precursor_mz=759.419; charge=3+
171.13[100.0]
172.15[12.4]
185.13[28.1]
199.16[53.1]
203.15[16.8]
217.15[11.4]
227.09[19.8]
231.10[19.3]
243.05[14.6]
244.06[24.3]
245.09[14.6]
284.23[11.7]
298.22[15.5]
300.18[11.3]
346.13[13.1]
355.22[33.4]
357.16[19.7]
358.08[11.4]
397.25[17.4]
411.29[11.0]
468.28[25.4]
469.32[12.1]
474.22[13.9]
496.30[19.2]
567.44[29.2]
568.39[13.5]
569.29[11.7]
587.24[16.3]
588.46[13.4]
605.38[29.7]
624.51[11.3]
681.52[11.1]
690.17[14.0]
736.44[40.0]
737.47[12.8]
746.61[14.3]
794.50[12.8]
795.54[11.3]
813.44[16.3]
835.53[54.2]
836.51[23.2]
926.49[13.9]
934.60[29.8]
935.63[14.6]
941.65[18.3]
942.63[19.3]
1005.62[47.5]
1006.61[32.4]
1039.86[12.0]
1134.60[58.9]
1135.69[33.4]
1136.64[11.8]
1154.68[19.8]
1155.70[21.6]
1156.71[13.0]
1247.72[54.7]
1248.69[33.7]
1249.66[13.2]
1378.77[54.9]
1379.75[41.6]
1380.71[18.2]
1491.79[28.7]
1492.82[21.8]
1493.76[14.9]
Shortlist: {"VVTEDQLLMLEAVVMHLGIR[+10.0083]": "99%"}
Intensity explained: 61% | Bonds covered: 15 of 19 | Species: Homo sapiens | Observed mass: 2275.235 Da | Order not shown by the fragments: E4-L7
Annotation:
a2: 171.13
y1: 185.13
b2: 199.16
y2: 298.22
b3: 300.18
y3: 355.22
y4: 468.28
y5: 605.38
y11(2+): 624.51
y12(2+): 690.17
y6: 736.44
y6 13C: 737.47
y13(2+): 746.61
y7: 835.53
y8: 934.60
y8 13C: 935.63
y9: 1005.62
y9 13C: 1006.61
y18(2+): 1039.86
y10: 1134.60
y10 13C: 1135.69
y11: 1247.72
y11 13C: 1248.69
y12: 1378.77
y12 13C: 1379.75
y13: 1491.79
y13 13C: 1492.82

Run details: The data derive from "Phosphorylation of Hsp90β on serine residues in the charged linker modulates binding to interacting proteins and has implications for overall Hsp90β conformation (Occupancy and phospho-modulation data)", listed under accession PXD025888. Derived from Homo sapiens. The mass spectrometer used for acquisition was Orbitrap Fusion. Low-resolution MS/MS; allow 0.5 m/z on fragment masses.